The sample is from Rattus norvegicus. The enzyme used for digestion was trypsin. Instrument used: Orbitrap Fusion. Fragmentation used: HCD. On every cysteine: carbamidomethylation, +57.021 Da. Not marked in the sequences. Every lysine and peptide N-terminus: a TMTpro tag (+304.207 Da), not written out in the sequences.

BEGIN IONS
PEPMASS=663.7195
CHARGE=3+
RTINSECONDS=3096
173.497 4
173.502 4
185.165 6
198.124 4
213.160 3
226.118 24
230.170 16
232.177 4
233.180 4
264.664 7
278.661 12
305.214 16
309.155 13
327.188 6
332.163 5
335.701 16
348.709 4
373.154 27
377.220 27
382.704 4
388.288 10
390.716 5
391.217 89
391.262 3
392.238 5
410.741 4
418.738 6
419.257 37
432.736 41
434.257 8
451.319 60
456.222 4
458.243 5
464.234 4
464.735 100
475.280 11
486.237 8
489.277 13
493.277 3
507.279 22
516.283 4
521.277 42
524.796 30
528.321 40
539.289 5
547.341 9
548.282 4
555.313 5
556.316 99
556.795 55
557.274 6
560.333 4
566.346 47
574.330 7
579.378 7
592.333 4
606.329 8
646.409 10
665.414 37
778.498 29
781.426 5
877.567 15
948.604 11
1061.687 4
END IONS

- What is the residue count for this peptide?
  Residue count: 12.

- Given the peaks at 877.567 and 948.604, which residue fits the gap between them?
  The interval measures 71.037 and matches alanine (A), residue mass 71.037.

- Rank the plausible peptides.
  1. NHPQM(+15.99)IAVLVDK (confidence 0.99)

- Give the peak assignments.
  185.17 = int. VL-CO | 198.12 = int. PQ-CO | 213.16 = int. VL | 226.12 = int. PQ | 278.66 = b2++ | 305.21 = intact tag | 327.19 = b3++ | 332.16 = int. M(+15.99)IA | 373.15 = int. PQM(+15.99) | 382.70 = b4-NH3++ | 391.22 = b4++ | 391.26 = a1+ | 419.26 = b1+ | 451.32 = y1+ | 456.22 = b5-NH3++ | 464.74 = b5++ | 486.24 = int. PQM(+15.99)I | 521.28 = b6++ | 528.32 = a2+ | 539.29 = b2-NH3+ | 548.28 = b7-NH3++ | 556.32 = b2+ | 556.80 = b7++ | 557.27 = int. PQM(+15.99)IA | 566.35 = y2+ | 606.33 = b8++ | 665.41 = y3+ | 778.50 = y4+ | 781.43 = b4+ | 877.57 = y5+ | 948.60 = y6+ | 1061.69 = y7+

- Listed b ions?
  b1, b2, b3, b4, b5, b6, b7 and b8.

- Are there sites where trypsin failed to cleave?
  No.

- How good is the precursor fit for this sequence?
  The m/z should be 663.7197 in theory, so the error is -0.4 ppm.